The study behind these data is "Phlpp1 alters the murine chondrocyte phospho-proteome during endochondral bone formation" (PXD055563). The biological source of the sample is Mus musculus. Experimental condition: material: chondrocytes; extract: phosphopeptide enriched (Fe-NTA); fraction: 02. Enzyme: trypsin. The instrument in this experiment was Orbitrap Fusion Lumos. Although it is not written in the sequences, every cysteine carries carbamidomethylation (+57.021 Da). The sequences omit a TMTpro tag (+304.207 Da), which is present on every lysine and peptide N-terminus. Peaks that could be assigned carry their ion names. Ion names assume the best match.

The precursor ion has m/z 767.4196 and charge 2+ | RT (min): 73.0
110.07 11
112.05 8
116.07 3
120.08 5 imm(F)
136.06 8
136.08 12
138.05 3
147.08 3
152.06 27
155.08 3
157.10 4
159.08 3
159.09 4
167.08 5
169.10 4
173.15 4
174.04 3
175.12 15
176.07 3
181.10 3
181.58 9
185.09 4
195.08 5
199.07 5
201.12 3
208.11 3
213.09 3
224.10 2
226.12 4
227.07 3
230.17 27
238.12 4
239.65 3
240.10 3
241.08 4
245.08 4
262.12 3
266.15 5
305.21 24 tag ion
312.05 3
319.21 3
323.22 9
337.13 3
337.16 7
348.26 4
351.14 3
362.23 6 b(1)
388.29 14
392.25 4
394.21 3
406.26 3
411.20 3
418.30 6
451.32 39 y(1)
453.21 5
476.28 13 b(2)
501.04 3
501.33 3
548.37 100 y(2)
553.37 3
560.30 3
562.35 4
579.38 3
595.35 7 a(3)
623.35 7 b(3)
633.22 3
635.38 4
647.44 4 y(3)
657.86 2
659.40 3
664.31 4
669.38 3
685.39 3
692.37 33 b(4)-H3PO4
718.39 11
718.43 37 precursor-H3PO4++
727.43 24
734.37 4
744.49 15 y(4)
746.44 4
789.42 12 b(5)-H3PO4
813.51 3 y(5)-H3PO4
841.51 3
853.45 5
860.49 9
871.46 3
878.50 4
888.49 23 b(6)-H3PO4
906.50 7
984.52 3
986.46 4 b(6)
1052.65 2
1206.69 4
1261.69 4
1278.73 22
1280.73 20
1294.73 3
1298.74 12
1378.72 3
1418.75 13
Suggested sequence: GNFS(ph)PVPK (prob. 99%)
Mods: phosphorylation on S4
Explained intensity: 40%
Backbone bonds with an ion: 7 of 7
Protein's organism: Mus musculus
Precursor neutral mass: 1532.825 Da
Stretches of unproven order: none